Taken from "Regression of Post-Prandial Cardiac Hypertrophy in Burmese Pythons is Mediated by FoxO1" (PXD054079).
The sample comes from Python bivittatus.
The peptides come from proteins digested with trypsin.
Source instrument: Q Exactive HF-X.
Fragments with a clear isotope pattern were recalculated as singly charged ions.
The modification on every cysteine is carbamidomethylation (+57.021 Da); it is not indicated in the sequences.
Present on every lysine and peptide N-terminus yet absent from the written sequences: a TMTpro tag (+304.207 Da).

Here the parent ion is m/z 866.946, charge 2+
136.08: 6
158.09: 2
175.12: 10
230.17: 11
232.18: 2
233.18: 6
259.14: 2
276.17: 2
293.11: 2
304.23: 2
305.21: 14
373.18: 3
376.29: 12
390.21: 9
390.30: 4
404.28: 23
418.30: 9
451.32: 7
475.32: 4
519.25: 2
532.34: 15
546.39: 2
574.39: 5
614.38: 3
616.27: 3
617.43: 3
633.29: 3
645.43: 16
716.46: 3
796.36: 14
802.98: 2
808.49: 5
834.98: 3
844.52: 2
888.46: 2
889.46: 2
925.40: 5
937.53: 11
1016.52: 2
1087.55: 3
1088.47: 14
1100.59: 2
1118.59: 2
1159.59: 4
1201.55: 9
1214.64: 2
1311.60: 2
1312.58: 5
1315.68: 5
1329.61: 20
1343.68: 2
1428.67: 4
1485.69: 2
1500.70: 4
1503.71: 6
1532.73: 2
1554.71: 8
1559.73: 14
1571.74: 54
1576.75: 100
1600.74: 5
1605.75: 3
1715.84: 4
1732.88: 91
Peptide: VQIYEYNENTR (0.99)
Modifications: only the fixed ones | Elemental formula: C70[13C]7H118N18[15N]2O25 | Intensity explained: 52% | Cleavages seen: 10 of 10 | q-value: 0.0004 | Protein match: Nucleoporin SEH1 isoform X1 (SEH1L, A0A9F2RCN0) | Position in protein: 197-207 | Protein's organism: Python bivittatus | Measured neutral mass: 1731.877 Da
Peak assignments: 1732.88 -> parent, 404.28 -> b1, 1329.61 -> y10, 645.43 -> b3, 532.34 -> b2, 796.36 -> y6, 305.21 -> cleaved tag, 1088.47 -> y8, 376.29 -> a1, 937.53 -> b5, 175.12 -> y1, 1201.55 -> y9, 390.21 -> y3, 136.08 -> immonium Y, 808.49 -> b4, 1315.68 -> a8, 1312.58 -> y10-NH3, 925.40 -> y7, 373.18 -> y3-NH3, 616.27 -> y5-NH3, 617.43 -> a3, 633.29 -> y5, 1100.59 -> b6, 276.17 -> y2, 1343.68 -> b8, 259.14 -> y2-NH3, 519.25 -> y4, 158.09 -> y1-NH3, 1214.64 -> b7, 1311.60 -> y10-H2O